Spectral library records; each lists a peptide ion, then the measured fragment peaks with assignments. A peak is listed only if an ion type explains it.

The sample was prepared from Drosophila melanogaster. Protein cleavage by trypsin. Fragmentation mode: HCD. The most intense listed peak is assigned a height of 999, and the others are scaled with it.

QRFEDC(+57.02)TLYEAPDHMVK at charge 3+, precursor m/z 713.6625
129.103 156 y1-H2O+
136.076 999 Imm-Y
147.114 140 y1+
265.120 137 YE-CO internal
293.114 262 YE internal
481.189 147 PDHM internal
514.283 244 y4+
580.256 138 PDHMV internal
676.308 358 b5+
726.363 738 y6+
797.401 497 y7+
836.340 144 b6+
908.433 150 y8-H2O+
919.376 268 b7-H2O+
926.444 405 y8+
937.388 535 b7+
1022.479 191 a8+
1033.448 129 b8-NH3+
1050.473 625 b8+
1089.506 554 y9+
Estimated confidence: 0.99

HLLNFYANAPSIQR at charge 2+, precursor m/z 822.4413
110.072 885 Imm-H
120.081 588 Imm-F
136.076 208 Imm-Y
175.120 999 y1+
223.156 730 a2+
251.151 772 b2+
346.224 275 b3-H2O+
600.346 238 y5+
856.469 188 y8+
1019.522 367 y9+
1166.595 204 y10+
1280.637 263 y11+
1393.724 610 y12+
Estimated confidence: 0.99

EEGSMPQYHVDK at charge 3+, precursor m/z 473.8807
101.072 210 Imm-Q
102.056 337 a1+
104.054 934 Imm-M
129.103 646 y1-H2O+
130.087 299 y1-NH3+
136.076 249 Imm-Y
147.114 605 y1+
226.119 311 PQ internal
231.099 309 a2+
241.083 562 b2-H2O+
262.141 226 y2+
385.136 301 b4-H2O+
443.726 649 y7++
498.269 196 y4+
661.332 410 y5+
740.337 187 PQYHVD internal
789.393 229 y6+
886.445 999 y7+
Estimated confidence: 0.99

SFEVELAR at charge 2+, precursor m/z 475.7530
102.056 39 Imm-E
120.081 235 Imm-F
158.093 28 y1-NH3+
175.120 129 y1+
201.124 41 EV-CO internal
207.114 999 a2+
211.109 28 EV-H2O internal
229.119 33 EV internal
229.131 27 y2-NH3+
235.109 219 b2+
246.157 54 y2+
249.124 33 FE-CO internal
277.119 42 FE internal
342.214 22 y3-NH3+
358.162 21 EVE internal
359.242 103 y3+
364.151 62 b3+
470.274 27 y4-H2O+
488.285 223 y4+
587.354 369 y5+
698.386 108 y6-H2O+
716.396 631 y6+
Estimated confidence: 0.99

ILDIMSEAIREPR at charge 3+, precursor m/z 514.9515
104.054 50 Imm-M
175.120 217 y1+
199.181 704 a2+
201.124 179 LD-CO internal
227.177 185 b2+
229.120 116 LD internal
255.146 44 y2-NH3+
272.173 999 y2+
342.204 187 b3+
544.784 100 y9++
601.322 182 y10++
658.838 637 y11++
715.381 220 y12++
724.414 52 y6-NH3+
940.492 116 y8-NH3+
1071.529 63 y9-NH3+
Estimated confidence: 0.99